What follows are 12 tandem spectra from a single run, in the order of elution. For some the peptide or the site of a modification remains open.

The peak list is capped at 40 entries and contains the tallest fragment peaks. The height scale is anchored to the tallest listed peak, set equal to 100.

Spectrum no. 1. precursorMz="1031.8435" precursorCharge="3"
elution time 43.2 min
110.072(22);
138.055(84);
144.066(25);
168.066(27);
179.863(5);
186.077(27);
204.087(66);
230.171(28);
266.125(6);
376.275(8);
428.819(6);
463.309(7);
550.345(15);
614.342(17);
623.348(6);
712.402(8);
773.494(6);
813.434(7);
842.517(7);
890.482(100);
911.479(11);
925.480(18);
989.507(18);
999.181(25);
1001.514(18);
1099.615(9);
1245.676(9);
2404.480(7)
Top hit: [TMT6plex]-GK[TMT6plex]ES[Phospho]QEQPVSDSHQQPNESSK[TMT6plex]
Confidence in the match: 0.80
Other contenders: [TMT6plex]-GK[TMT6plex]ESQEQPVS[Phospho]DSHQQPNESSK[TMT6plex] - 0.15
The peaks do not settle the modification site.
Identified fragments under the best match: 110.072 -> Imm-H | 230.171 -> tag ion | 266.125 -> int(HQ) | 376.275 -> y_1 | 463.309 -> y_2 | 550.345 -> y_3 | 614.342 -> b_7-H3PO4^2 | 712.402 -> b_9-H3PO4^2 | 773.494 -> b_3 | 813.434 -> b_11-H3PO4^2 | 842.517 -> b_4-H3PO4 | 890.482 -> y_6 | 925.480 -> b_13-H3PO4^2 | 989.507 -> b_14-H3PO4^2 | 999.181 -> p-H3PO4^3 | 1001.514 -> y_7-NH3 | 1099.615 -> b_6-H3PO4

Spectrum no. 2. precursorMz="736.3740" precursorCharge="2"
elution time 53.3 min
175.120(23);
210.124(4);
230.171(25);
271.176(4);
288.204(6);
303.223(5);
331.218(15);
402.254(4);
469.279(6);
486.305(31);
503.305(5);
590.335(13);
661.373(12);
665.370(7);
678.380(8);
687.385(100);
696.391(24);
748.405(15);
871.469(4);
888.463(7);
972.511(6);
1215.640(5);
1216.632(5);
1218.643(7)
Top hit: [TMT6plex]-TATSASAS[Phospho]PTLR
Confidence in the match: 0.98
Cleavages seen: 9 of 11 | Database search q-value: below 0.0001
Identified fragments: 175.120 -> y_1 | 230.171 -> tag ion | 271.176 -> y_2-NH3 | 288.204 -> y_2 | 303.223 -> a_1 | 331.218 -> b_1 | 402.254 -> b_2 | 469.279 -> y_4-NH3 | 486.305 -> y_4 | 503.305 -> b_3 | 590.335 -> b_4 | 661.373 -> b_5 | 687.385 -> p-H3PO4^2 | 748.405 -> b_6 | 871.469 -> y_9-H3PO4 | 888.463 -> b_8-H3PO4 | 972.511 -> y_10-H3PO4

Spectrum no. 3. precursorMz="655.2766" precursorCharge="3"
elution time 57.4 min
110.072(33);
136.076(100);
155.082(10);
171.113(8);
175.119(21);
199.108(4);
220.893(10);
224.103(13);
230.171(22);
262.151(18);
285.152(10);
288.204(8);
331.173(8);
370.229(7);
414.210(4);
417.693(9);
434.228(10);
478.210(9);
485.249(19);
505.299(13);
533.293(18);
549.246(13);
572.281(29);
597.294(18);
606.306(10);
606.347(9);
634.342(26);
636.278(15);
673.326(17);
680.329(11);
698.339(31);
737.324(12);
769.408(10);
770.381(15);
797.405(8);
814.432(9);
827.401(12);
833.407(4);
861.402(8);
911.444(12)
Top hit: [TMT6plex]-M[Oxidation]GYTYNGPTSAM[Oxidation]S[Phospho]SR
Confidence in the match: 0.75
Other contenders: [TMT6plex]-M[Oxidation]GYTYNGPTSAM[Oxidation]SS[Phospho]R - 0.20
The peaks do not settle the modification site.
Identified fragments under the best match: 136.076 -> Imm-Y | 155.082 -> int(GP) | 171.113 -> int(PT-CO) | 175.119 -> y_1 | 199.108 -> int(PT) | 230.171 -> tag ion | 262.151 -> y_2 | 331.173 -> y_3-H3PO4 | 370.229 -> b_2-CH4SO | 417.693 -> y_8-H3PO4^2 | 434.228 -> b_2 | 478.210 -> y_4-H3PO4 | 533.293 -> b_3-CH4SO | 549.246 -> y_5-H3PO4 | 597.294 -> b_3 | 634.342 -> b_4-CH4SO | 636.278 -> y_6-H3PO4 | 680.329 -> b_4-H2O | 698.339 -> b_4 | 737.324 -> y_7-H3PO4 | 797.405 -> b_5-CH4SO | 833.407 -> a_5 | 861.402 -> b_5 | 911.444 -> b_6-CH4SO

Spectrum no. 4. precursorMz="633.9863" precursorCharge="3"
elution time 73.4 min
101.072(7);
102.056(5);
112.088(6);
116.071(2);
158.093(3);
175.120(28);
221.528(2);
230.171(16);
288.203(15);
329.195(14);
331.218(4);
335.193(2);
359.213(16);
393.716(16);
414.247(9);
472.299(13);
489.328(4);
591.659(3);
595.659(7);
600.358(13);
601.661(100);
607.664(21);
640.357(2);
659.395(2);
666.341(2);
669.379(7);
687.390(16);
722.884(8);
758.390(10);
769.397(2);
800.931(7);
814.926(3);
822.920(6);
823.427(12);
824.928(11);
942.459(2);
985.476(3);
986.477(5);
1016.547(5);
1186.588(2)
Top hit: [TMT6plex]-EIQSITDESRGS[Phospho]IR
Confidence in the match: 0.75
Other contenders: [TMT6plex]-EIQSITDES[Phospho]RGSIR - 0.20
The peaks do not settle the modification site.
Identified fragments under the best match: 101.072 -> Imm-Q | 102.056 -> Imm-E | 112.088 -> Imm-R-NH3 | 158.093 -> y_1-NH3 | 175.120 -> y_1 | 230.171 -> tag ion | 288.203 -> y_2 | 329.195 -> y_6-H3PO4^2 | 331.218 -> a_1 | 359.213 -> b_1 | 393.716 -> y_7-H3PO4^2 | 414.247 -> y_4-H3PO4 | 472.299 -> b_2 | 600.358 -> b_3 | 659.395 -> a_4 | 669.379 -> b_4-H2O | 687.390 -> b_4 | 1016.547 -> b_7

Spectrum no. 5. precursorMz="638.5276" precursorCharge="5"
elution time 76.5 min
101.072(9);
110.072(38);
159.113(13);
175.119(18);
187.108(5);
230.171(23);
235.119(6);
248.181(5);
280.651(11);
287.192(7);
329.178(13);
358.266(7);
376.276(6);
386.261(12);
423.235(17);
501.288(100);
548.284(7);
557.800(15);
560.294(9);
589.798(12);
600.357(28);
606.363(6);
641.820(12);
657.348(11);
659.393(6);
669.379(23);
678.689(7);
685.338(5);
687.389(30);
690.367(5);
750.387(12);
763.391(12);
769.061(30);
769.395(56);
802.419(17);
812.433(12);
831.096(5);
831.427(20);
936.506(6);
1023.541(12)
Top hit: [TMT6plex]-GVDVSVGSQHEDRK[TMT6plex]DSPIS[Phospho]PHFTR
Confidence in the match: 0.85
Other contenders: [TMT6plex]-GVDVSVGSQHEDRK[TMT6plex]DS[Phospho]PISPHFTR - 0.05
The peaks do not settle the modification site.
Cleavages seen: 9 of 23
Identified fragments under the best match: 101.072 -> Imm-Q | 110.072 -> Imm-H | 159.113 -> int(VS-CO) | 175.119 -> y_1 | 187.108 -> int(VS) | 230.171 -> tag ion | 235.119 -> int(PH) | 280.651 -> y_4^2 | 287.192 -> b_1 | 329.178 -> y_5^2 | 358.266 -> a_2 | 386.261 -> b_2 | 423.235 -> y_3 | 501.288 -> b_3 | 560.294 -> y_4 | 600.357 -> b_4 | 657.348 -> y_5 | 659.393 -> a_5 | 669.379 -> b_5-H2O | 687.389 -> b_5 | 936.506 -> y_8-H3PO4 | 1023.541 -> y_9-H3PO4

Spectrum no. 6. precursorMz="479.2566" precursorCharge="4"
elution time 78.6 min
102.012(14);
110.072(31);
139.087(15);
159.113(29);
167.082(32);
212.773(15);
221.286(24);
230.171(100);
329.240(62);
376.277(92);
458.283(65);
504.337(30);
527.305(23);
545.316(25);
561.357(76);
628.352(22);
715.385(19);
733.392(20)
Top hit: [TMT6plex]-VESTSVGSIS[Phospho]PGGAK[TMT6plex]
Confidence in the match: 0.55
Other contenders: [TMT6plex]-VESTSVGS[Phospho]ISPGGAK[TMT6plex] - 0.20; [TMT6plex]-VEST[Phospho]SVGSISPGGAK[TMT6plex] - 0.15; [TMT6plex]-VES[Phospho]TSVGSISPGGAK[TMT6plex] - 0.05
The peaks do not settle the modification site.
Identified fragments under the best match: 230.171 -> tag ion | 329.240 -> b_1 | 376.277 -> y_1 | 458.283 -> b_2 | 504.337 -> y_3 | 527.305 -> b_3-H2O | 545.316 -> b_3 | 561.357 -> y_4 | 628.352 -> b_4-H2O | 715.385 -> b_5-H2O | 733.392 -> b_5

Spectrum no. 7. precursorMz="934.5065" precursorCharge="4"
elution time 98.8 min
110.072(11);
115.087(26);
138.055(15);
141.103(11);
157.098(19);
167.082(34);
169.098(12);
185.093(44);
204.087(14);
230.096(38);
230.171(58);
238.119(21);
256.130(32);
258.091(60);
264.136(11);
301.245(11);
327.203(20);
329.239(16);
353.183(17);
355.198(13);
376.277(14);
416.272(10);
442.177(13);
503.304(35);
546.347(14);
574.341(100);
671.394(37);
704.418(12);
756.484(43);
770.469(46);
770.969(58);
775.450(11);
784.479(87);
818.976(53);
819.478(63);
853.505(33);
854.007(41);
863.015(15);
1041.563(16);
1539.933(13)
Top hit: [TMT6plex]-VSSAPIPC[Carbamidomethyl]PSPSPAPSAVPS[Phospho]PPK[TMT6plex]NVAAEQK[TMT6plex]
Confidence in the match: 0.80
Identified fragments: 230.171 -> tag ion | 238.119 -> int(SAP-H2O) | 256.130 -> int(SAP) | 301.245 -> a_1 | 329.239 -> b_1 | 353.183 -> int(PSPA) | 355.198 -> int(PSAV) | 376.277 -> y_1 | 416.272 -> b_2 | 442.177 -> int(PC[Carbamidomethyl]PS) | 503.304 -> b_3 | 546.347 -> a_4 | 574.341 -> b_4 | 671.394 -> b_5 | 704.418 -> y_4 | 756.484 -> a_6 | 770.469 -> y_10^2 | 770.969 -> y_10^2+i | 775.450 -> y_5 | 784.479 -> b_6 | 853.505 -> y_12-H3PO4^2 | 854.007 -> y_12-H3PO4^2+i | 1041.563 -> b_8 | 1539.933 -> y_10

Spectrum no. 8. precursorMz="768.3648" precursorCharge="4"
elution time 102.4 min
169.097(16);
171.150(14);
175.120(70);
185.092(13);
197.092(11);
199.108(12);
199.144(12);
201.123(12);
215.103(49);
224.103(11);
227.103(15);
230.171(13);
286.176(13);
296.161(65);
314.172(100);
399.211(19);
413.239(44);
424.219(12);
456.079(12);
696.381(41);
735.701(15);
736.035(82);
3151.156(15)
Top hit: [Acetyl]-ATVVVEATEPEPSGSIGNPAASTS[Phospho]PSLSHR
Confidence in the match: 0.20
Other contenders: [Acetyl]-ATVVVEATEPEPSGS[Phospho]IGNPAASTSPSLSHR - 0.10; [Acetyl]-ATVVVEATEPEPS[Phospho]GSIGNPAASTSPSLSHR - 0.10; [Acetyl]-ATVVVEATEPEPSGSIGNPAAS[Phospho]TSPSLSHR - 0.05
The peaks do not settle the modification site.
Identified fragments under the best match: 169.097 -> int(PA) | 171.150 -> int(VV-CO) | 175.120 -> y_1 | 185.092 -> int(PS) | 197.092 -> b_2-H2O | 199.108 -> int(EP-CO) | 199.144 -> int(VV) | 201.123 -> int(TV) | 215.103 -> b_2 | 227.103 -> int(EP) | 286.176 -> a_3 | 296.161 -> b_3-H2O | 314.172 -> b_3 | 399.211 -> y_3 | 413.239 -> b_4 | 696.381 -> y_6

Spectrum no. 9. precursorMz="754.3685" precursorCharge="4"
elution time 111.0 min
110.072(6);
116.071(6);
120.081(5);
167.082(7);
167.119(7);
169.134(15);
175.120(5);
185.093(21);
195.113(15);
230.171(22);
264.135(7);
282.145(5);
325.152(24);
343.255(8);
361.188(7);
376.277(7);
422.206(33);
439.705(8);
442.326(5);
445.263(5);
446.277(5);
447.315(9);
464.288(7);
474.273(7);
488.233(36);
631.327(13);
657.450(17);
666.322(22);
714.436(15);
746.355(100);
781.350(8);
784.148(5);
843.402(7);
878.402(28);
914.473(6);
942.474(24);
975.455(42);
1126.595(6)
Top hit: [TMT6plex]-AGSGEDPVLAPSGT[Phospho]PPPSIPPDETFGGR
Confidence in the match: 0.55
Other contenders: [TMT6plex]-AGSGEDPVLAPS[Phospho]GTPPPSIPPDETFGGR - 0.20; [TMT6plex]-AGSGEDPVLAPSGTPPPS[Phospho]IPPDETFGGR - 0.15
The peaks do not settle the modification site.
Identified fragments under the best match: 120.081 -> Imm-F | 167.082 -> int(PS-H2O) | 167.119 -> int(PP-CO) | 175.120 -> y_1 | 185.093 -> int(PS) | 195.113 -> int(PP) | 230.171 -> tag ion | 264.135 -> int(PPS-H2O) | 282.145 -> int(PPS) | 325.152 -> y_6-NH3^2 | 439.705 -> y_8^2 | 445.263 -> b_3 | 488.233 -> y_9^2 | 631.327 -> b_5 | 666.322 -> y_6 | 746.355 -> b_6 | 781.350 -> y_7 | 843.402 -> b_7 | 878.402 -> y_8 | 942.474 -> b_8 | 975.455 -> y_9 | 1126.595 -> b_10

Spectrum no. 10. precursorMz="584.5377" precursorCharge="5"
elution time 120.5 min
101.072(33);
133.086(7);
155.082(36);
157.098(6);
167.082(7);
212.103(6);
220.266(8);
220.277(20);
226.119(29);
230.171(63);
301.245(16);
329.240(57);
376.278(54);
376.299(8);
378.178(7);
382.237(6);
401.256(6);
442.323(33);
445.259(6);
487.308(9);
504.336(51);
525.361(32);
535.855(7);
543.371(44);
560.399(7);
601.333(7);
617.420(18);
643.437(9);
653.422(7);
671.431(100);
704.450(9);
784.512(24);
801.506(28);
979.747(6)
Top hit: [TMT6plex]-VITQIPGATS[Phospho]PGK[TMT6plex]VETPSLQK[TMT6plex]
Confidence in the match: 0.45
Other contenders: [TMT6plex]-VITQIPGATSPGK[TMT6plex]VET[Phospho]PSLQK[TMT6plex] - 0.45; [TMT6plex]-VITQIPGAT[Phospho]SPGK[TMT6plex]VETPSLQK[TMT6plex] - 0.10
The peaks do not settle the modification site.
Identified fragments under the best match: 101.072 -> Imm-Q | 155.082 -> int(PG) | 226.119 -> int(PGA) | 230.171 -> tag ion | 301.245 -> a_1 | 329.240 -> b_1 | 376.278 -> y_1 | 401.256 -> y_5^2 | 442.323 -> b_2 | 487.308 -> y_2-NH3 | 504.336 -> y_2 | 525.361 -> b_3-H2O | 543.371 -> b_3 | 617.420 -> y_3 | 643.437 -> a_4 | 653.422 -> b_4-H2O | 671.431 -> b_4 | 704.450 -> y_4 | 784.512 -> b_5 | 801.506 -> y_5

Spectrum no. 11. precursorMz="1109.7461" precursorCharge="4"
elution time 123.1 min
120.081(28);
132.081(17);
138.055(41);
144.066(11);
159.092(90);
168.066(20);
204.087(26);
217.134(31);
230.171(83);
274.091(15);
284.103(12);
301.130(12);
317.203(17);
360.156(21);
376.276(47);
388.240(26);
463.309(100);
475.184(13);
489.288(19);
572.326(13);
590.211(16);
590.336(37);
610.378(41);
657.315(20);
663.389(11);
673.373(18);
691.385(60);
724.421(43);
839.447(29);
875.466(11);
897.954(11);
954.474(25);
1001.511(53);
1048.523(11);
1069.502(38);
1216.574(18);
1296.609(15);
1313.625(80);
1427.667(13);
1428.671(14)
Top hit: [TMT6plex]-SATTTPSGS[Phospho]PRTSQQNVS[Phospho]NASEGSTWNPFDDDNFSK[TMT6plex]
Confidence in the match: 0.20
Other contenders: [TMT6plex]-SATTTPSGS[Phospho]PRTSQQNVSNASEGS[Phospho]TWNPFDDDNFSK[TMT6plex] - 0.20; [TMT6plex]-SATTTPSGS[Phospho]PRTSQQNVSNAS[Phospho]EGSTWNPFDDDNFSK[TMT6plex] - 0.20; [TMT6plex]-SATTTPSGS[Phospho]PRTS[Phospho]QQNVSNASEGSTWNPFDDDNFSK[TMT6plex] - 0.10
The peaks do not settle the modification site.
Identified fragments under the best match: 120.081 -> Imm-F | 159.092 -> Imm-W | 230.171 -> tag ion | 301.130 -> int(WN) | 317.203 -> b_1 | 360.156 -> int(PFD) | 376.276 -> y_1 | 388.240 -> b_2 | 463.309 -> y_2 | 475.184 -> int(PFDD) | 489.288 -> b_3 | 572.326 -> b_4-H2O | 590.211 -> int(PFDDD) | 590.336 -> b_4 | 610.378 -> y_3 | 657.315 -> y_9^2 | 663.389 -> a_5 | 673.373 -> b_5-H2O | 691.385 -> b_5 | 724.421 -> y_4 | 839.447 -> y_5 | 875.466 -> b_7 | 954.474 -> y_6 | 1001.511 -> b_9-H3PO4 | 1069.502 -> y_7 | 1216.574 -> y_8 | 1313.625 -> y_9 | 1427.667 -> y_10 | 1428.671 -> y_10+i

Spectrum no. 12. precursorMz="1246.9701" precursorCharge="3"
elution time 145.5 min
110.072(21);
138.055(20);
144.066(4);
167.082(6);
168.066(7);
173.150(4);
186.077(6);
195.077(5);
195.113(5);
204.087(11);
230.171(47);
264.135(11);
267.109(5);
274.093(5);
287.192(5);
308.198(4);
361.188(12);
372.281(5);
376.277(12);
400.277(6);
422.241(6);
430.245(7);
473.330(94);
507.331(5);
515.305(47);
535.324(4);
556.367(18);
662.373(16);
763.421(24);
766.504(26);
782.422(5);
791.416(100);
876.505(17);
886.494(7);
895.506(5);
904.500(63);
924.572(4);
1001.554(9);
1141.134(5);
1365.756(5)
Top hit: [TMT6plex]-GLDFEIPPPS[Phospho]PPLNLHELSGPAEGTPLT[Phospho]PK[TMT6plex]
Confidence in the match: 0.85
Cleavages seen: 9 of 29
Identified fragments: 110.072 -> Imm-H | 195.113 -> int(PP) | 230.171 -> tag ion | 267.109 -> int(HE) | 287.192 -> b_1 | 308.198 -> int(IPP) | 372.281 -> a_2 | 376.277 -> y_1 | 400.277 -> b_2 | 422.241 -> int(PPLN) | 473.330 -> y_2 | 515.305 -> b_3 | 535.324 -> int(PPLNL) | 556.367 -> y_3-H3PO4 | 662.373 -> b_4 | 763.421 -> a_5 | 766.504 -> y_5-H3PO4 | 791.416 -> b_5 | 876.505 -> a_6 | 886.494 -> b_6-H2O | 904.500 -> b_6 | 924.572 -> y_7-H3PO4 | 1001.554 -> b_7 | 1365.756 -> y_12-H3PO4

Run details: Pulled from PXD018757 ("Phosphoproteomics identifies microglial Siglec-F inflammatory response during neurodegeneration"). The sample under study is from Mus musculus. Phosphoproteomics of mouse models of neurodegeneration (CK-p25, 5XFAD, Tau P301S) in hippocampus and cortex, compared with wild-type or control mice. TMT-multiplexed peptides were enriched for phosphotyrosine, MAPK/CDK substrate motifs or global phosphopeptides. Sample details: method: TMT labelled, phosphopeptide enrichment, LC-MS/MS. The digesting enzyme was trypsin. Spectra were acquired by HCD fragmentation.